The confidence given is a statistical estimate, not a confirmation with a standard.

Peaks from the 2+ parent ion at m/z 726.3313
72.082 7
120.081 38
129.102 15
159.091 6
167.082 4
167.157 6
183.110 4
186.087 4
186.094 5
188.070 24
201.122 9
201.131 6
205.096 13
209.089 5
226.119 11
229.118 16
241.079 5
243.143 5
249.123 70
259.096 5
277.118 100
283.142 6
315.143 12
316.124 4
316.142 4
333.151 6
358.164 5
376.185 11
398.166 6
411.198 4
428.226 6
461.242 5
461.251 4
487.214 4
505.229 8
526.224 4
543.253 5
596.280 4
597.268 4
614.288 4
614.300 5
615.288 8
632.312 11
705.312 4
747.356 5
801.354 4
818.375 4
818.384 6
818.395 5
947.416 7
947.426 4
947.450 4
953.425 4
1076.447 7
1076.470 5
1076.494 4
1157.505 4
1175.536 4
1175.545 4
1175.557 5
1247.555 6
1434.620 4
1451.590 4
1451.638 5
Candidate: FEVEEADGNKQW
Confidence: firm, 99%
Modifications: none
Calculated monoisotopic mass: 1450.6365 Da
Explained intensity: 66%
Bond coverage: 9 of 11
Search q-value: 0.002
Protein: Oxygen-dependent coproporphyrinogen-III oxidase, mitochondrial (CPOX, P36551)
Position in protein: 264-275
Stretches of unproven order: F1-E2, G8-N9
Ion assignments: [(72.082, "immonium V"), (120.081, "immonium F"), (159.091, "immonium W"), (201.122, "internal-EV-CO"), (205.096, "y1"), (229.118, "internal-EV"), (243.143, "internal-NK"), (249.123, "a2"), (277.118, "b2"), (315.143, "y2-H2O"), (316.124, "y2-NH3"), (333.151, "y2"), (358.164, "internal-EVE"), (376.185, "b3"), (428.226, "internal-GNKQ"), (461.251, "y3"), (487.214, "b4-H2O"), (505.229, "b4"), (615.288, "y5-NH3"), (632.312, "y5"), (705.312, "b6"), (747.356, "y6"), (801.354, "y7-NH3"), (818.375, "y7"), (947.426, "y8"), (1076.470, "y9"), (1157.505, "y10-H2O"), (1175.536, "y10"), (1247.555, "b11"), (1451.638, "prec")]

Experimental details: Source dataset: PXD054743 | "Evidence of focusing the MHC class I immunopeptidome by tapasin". The sample is from Homo sapiens. Conditions of this sample: strain: LCL 721.220; material: B-lymphoblast cell line; genotype: HLA-B*44:02 with tapasin; extract: MHC class I immunoaffinity purified peptides, acid eluted; fraction: 5. No enzymatic digestion preceded the measurement of these peptides. Spectrometer: TripleTOF 5600.